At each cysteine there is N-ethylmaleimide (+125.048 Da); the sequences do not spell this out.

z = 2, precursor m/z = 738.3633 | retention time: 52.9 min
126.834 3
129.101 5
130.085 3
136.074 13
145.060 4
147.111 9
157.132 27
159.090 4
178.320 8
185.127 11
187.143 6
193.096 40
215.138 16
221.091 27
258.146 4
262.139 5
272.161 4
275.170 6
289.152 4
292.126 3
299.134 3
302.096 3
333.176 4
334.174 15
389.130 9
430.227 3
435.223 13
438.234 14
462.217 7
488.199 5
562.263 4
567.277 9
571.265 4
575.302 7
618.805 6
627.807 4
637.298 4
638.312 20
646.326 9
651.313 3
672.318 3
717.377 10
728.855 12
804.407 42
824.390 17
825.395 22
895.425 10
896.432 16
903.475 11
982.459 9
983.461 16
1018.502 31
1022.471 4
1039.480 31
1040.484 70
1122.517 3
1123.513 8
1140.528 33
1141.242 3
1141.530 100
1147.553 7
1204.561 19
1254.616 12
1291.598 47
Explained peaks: 147.111 is y1+, 262.139 is y2+, 333.176 is y3+, 462.217 is y4+, 575.302 is y5+, 717.377 is y7+, 804.407 is y8+, 903.475 is y9+, 1018.502 is y10+, 1147.553 is y11+, 1204.561 is y12+, 1291.598 is y13+, 185.127 is b2+, 272.161 is b3+, 672.318 is b7+, 129.101 is y1-H2O+, 130.085 is y1-NH3+, 637.298 is y13-H2O++, 157.132 is a2+, 258.146 is int(LSG), 302.096 is int(GED), 389.130 is int(SGED)
Best candidate: ALSGEDVSAALEAN(deam)K (0.99)
Modifications: deamidation on N14 | Elemental formula: C61H102N16O26 | Explained intensity: 31% | Bonds covered: 12 of 14 | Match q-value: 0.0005

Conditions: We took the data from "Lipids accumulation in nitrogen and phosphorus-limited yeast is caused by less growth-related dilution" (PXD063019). Organisms in this study: Yarrowia lipolytica and Rhodotorula toruloides. The sample: strain: IFO0880; material: cells; method: label-free data-dependent acquisition, Orbitrap Fusion Lumos. Proteolysis: trypsin. MS/MS fragmentation: HCD.